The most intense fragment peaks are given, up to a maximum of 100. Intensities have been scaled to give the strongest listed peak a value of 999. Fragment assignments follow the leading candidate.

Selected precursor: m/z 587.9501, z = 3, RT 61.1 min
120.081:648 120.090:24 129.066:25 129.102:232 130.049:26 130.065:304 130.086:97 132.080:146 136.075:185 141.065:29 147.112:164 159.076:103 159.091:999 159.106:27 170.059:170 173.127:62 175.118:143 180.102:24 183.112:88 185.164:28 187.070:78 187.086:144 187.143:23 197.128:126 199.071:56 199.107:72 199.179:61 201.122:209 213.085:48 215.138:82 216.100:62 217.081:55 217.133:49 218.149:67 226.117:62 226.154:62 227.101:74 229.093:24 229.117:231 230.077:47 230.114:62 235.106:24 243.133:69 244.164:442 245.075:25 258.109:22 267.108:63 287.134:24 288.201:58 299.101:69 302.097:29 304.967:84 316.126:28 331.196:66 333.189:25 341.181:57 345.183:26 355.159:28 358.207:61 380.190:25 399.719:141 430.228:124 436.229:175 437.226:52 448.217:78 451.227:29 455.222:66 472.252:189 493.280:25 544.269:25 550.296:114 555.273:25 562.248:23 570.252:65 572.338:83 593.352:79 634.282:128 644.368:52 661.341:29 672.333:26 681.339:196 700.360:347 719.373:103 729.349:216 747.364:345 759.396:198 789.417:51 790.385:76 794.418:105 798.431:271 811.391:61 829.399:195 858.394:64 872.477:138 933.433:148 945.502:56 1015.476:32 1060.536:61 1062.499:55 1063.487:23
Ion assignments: 147.112 y1+ +K | 244.164 y2+ +P | 358.207 y3+ +N | 472.252 y4+ +N | 700.360 y6+ +ID | 829.399 y7+ +E | 1015.476 y8+ +W | 333.189 b3+ +KGF | 448.217 b4+ +N(+0.98) | 634.282 b6+ +EG | 747.364 b7+ +L | 933.433 b8+ +W | 129.102 y1-H2O+ | 130.086 y1-NH3+ | 226.154 y2-H2O+ | 341.181 y3-NH3+ | 455.222 y4-NH3+ | 570.252 y5-NH3+ | 811.391 y7-H2O+ | 216.100 b4-NH3++ | 729.349 b7-H2O+ | 719.373 a7+ | 159.076 internal EG-CO | 187.070 internal EG | 201.122 internal ID-CO | 215.138 internal EI-CO | 217.081 internal N(+0.98)E-CO | 229.093 internal NN | 229.117 internal ID | 230.077 internal DN | 243.133 internal EI | 245.075 internal N(+0.98)E | 302.097 internal N(+0.98)EG | 316.126 internal WE | 120.081 immonium F | 159.091 immonium W
Potential peptides:
- KGFN(+0.98)EGLWEIDNNPK: 98%
PTMs: deamidation on N4
Chemical formula: C79H116N20O26
Explained intensity: 54%
Cleavages seen: 10 of 14
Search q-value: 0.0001
Protein: PC4 and SFRS1-interacting protein (Psip1, Q99JF8)
Protein positions: 75-89
Taxon: Mus musculus

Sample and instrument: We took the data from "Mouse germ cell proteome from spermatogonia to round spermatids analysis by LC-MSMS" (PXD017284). This sample is of Mus musculus origin. Proteolysis was carried out with trypsin. Instrument: Q Exactive HF, HCD.